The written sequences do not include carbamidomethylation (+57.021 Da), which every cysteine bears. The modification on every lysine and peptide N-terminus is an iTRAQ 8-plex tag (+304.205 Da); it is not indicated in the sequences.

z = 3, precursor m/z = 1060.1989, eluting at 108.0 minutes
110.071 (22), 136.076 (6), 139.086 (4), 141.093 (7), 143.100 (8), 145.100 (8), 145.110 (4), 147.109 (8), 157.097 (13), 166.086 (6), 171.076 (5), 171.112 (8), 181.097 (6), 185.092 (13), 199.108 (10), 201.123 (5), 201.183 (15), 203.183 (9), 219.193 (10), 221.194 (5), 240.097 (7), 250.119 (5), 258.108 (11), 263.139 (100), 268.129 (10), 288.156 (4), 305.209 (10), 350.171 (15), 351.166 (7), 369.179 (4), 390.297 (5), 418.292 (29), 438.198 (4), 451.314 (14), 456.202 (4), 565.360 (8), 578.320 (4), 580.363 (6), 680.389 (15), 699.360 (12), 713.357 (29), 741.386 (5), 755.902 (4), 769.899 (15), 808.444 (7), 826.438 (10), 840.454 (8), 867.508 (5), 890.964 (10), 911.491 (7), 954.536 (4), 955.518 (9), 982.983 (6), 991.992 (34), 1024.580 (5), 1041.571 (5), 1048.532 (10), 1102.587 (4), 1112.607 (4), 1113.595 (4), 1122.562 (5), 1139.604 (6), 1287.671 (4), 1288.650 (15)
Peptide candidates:
1. LFDQFFGEHLLESDLFPTSTSLSPF: secure
Monoisotopic mass: 3177.5853 Da
Intensity explained: 63%
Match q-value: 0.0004
Protein's organism: Homo sapiens
Precursor neutral mass: 3177.575 Da
Cleavage: one end was not made by the enzyme
Peak assignments:
110.071: imm. H
157.097: int SP-CO
166.086: y1
171.112: int PT-CO
181.097: int PT-H2O
185.092: int SP
199.108: int PT
201.123: int SL
263.139: y2
288.156: int SLS
305.209: cleaved tag
350.171: y3
390.297: a1
418.292: b1
565.360: b2
680.389: b3
713.357: b9++
769.899: b10++
808.444: b4
826.438: b11++
890.964: b12++
955.518: b5
982.983: b14-H2O++
991.992: b14++
1048.532: b15++
1102.587: b6
1288.650: b8

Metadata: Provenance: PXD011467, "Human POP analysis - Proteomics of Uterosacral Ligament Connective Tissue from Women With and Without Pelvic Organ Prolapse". The sample derives from Homo sapiens. Cleaved with trypsin. The instrument used was Q Exactive.